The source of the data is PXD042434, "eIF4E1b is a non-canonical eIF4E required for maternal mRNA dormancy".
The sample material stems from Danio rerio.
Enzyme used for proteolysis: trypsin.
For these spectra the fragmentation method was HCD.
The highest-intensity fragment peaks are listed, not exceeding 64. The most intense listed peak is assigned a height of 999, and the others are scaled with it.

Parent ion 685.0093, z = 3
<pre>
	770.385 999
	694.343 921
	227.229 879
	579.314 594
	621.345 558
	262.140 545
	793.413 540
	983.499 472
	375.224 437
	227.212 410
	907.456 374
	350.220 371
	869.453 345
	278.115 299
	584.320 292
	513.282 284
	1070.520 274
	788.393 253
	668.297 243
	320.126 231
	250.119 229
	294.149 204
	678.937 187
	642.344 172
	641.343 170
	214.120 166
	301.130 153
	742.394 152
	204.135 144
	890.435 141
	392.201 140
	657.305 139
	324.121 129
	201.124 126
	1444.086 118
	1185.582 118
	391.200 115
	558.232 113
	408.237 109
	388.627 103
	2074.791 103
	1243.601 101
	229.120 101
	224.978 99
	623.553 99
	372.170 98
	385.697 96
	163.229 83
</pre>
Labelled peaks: y_2 262.140; y_3 375.224; y_5 579.314; y_6 694.343; y_7 793.413; y_8 907.456; y_9 1070.520; b_3 350.220; b_4 513.282; b_5 584.320; b_6 641.343; b_7 770.385; b_7²⁺ 385.697; b_8 869.453; b_9 983.499; y_8-NH3 890.435; a_7 742.394; internal EV-CO 201.124; internal VN 214.120; internal EV 229.120; internal NY-CO 250.119; internal NY 278.115; internal HY 301.130; internal N[+0.9840]GF 320.126; internal HYA 372.170
Candidates:
1. LVHYAGEVNYNVN[+0.9840]GFLDK, firm, 99%
Mods: deamidation on N13 | Monoisotopic mass: 2051.9953 Da | Bond coverage: 13 of 17 | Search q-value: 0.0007 | Precursor neutral mass: 2052.006 Da | Residues the ladder does not order: L1-H3, G14-F15, D17-K18